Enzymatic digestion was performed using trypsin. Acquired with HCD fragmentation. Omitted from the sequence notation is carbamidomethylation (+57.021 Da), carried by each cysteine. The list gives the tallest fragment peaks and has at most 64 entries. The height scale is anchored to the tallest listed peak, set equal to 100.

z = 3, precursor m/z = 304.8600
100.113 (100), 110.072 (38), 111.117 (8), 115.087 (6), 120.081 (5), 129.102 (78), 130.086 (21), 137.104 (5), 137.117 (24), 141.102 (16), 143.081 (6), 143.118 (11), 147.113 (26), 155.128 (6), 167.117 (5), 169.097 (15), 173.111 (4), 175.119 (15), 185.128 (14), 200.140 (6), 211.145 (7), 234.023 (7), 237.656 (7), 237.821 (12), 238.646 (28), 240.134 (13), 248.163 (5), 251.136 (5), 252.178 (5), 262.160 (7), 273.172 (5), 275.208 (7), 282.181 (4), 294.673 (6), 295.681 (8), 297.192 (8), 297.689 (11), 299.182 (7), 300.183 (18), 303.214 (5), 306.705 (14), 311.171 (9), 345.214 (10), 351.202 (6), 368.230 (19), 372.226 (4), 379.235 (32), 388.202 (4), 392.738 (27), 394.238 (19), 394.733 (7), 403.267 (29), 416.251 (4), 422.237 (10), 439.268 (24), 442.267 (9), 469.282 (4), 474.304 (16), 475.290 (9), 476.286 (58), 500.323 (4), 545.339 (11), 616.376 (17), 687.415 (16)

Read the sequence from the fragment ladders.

At charge 3+, a precursor m/z of 304.8600 gives a neutral mass of 911.558 Da.

The y series goes from the C-terminus, and its starting value is water plus a proton (19.018):
y1 147.113: +128.095 = K
y2 275.208: +128.095 = K
y ion 403.267: +128.059 = possibly Q, or A + G
y ion 474.304: +71.037 = A
y ion 545.339: +71.035 = A
y ion 616.376: +71.037 = A
y ion 687.415: +71.039 = A
MH+ exceeds the last y ion by 225.15, corresponding to possibly K + P

For the b series, read from the N-terminus and start from a proton (1.007):
b ion 297.192: +296.185 = a gap that this step does not resolve
b ion 368.230: +71.038 = A
b ion 439.268: +71.038 = A

Together the steps give <gap 225.15>AAAA<gap 128.059>KK, with each open stretch written as its mass.

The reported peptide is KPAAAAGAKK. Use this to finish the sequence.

225.15 = KP (calculated 225.148)
128.059 = GA (calculated 128.059)
Its calculated mass is 911.555 Da, and the precursor gives 911.558.

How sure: very high
Annotated peaks:
ion	m/z
y1	147.11
y2	275.21
y4	403.27
y5	474.30
y5++	237.66
y6	545.34
y6++	273.17
y7	616.38
y8	687.42
y9++	392.74
y9+++	262.16
b3	297.19
b4	368.23
b5	439.27
y1-H2O	129.10
y1-NH3	130.09
b4-NH3	351.20
b5-NH3	422.24
b8-NH3++	311.17
precursor-NH3+++	299.18
int PAA	240.13